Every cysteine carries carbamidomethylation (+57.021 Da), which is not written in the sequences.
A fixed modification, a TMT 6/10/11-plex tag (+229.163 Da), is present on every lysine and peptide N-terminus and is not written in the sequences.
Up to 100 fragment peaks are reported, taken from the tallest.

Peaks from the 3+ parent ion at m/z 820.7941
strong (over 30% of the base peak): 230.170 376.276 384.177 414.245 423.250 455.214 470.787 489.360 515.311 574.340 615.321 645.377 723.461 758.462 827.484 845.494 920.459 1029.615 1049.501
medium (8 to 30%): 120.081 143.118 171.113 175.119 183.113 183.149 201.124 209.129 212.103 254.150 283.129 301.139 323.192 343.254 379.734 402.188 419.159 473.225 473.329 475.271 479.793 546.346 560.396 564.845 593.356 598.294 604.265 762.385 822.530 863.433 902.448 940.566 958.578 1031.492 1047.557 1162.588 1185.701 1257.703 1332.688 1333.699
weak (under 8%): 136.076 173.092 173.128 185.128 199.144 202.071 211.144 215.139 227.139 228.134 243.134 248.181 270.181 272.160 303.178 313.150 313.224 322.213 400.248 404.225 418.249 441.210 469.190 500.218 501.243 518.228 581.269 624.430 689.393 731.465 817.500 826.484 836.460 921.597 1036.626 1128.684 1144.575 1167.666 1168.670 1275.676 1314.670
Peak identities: 175.119 y1 | 303.178 y3 | 404.225 y4 | 615.321 y6 | 762.385 y7 | 863.433 y8 | 920.459 y9 | 1049.501 y10 | 1162.588 y11 | 1275.676 y12 | 1332.688 y13 | 418.249 b2 | 475.271 b3 | 574.340 b4 | 645.377 b5 | 758.462 b6 | 845.494 b7 | 958.578 b8 | 1029.615 b9 | 1128.684 b10 | 1185.701 b11 | 501.243 y5-NH3 | 598.294 y6-NH3 | 902.448 y9-H2O | 1031.492 y10-H2O | 1144.575 y11-H2O | 1314.670 y13-H2O | 827.484 b7-H2O | 940.566 b8-H2O | 546.346 a4 | 817.500 a7 | 143.118 internal VA-CO | 171.113 internal VA | 173.128 internal LS-CO | 183.113 internal LS-H2O | 185.128 internal AL | 201.124 internal LS | 212.103 internal PN | 215.139 internal LE-CO | 228.134 internal GVA | 243.134 internal LE | 254.150 internal ALS-H2O | 270.181 internal VGL | 272.160 internal ALS | 313.150 internal PNT | 441.210 internal PNTGA | 120.081 Imm-F | 230.170 cleaved tag | 1333.699 y13 isotope
Leading candidate: STGVALSIAVGLLEGTFPNTGAR (99%)
Modifications: only the fixed ones
Formula: C106[13C]4H183N28[15N]O34
Explained intensity: 54%
Bond coverage: 19 of 22
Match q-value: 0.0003
Taxon: Homo sapiens

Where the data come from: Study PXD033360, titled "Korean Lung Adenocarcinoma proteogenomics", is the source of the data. The sample analysed here came from Homo sapiens. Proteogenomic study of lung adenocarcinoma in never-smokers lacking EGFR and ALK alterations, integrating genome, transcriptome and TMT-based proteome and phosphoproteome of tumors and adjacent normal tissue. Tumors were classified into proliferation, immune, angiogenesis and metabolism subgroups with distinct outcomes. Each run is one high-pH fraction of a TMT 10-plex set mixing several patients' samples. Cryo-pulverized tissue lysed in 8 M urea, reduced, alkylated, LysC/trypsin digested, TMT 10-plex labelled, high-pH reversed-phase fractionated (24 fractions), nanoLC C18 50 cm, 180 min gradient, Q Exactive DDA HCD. Sample details: material: lung tissue; clinical group: never-smoker lung adenocarcinoma without EGFR or ALK alteration; extract: tryptic peptides, high-pH reversed-phase fraction, global proteome; fraction: 5. Proteolysis: trypsin. The spectra come from Q Exactive, and fragmentation was by HCD.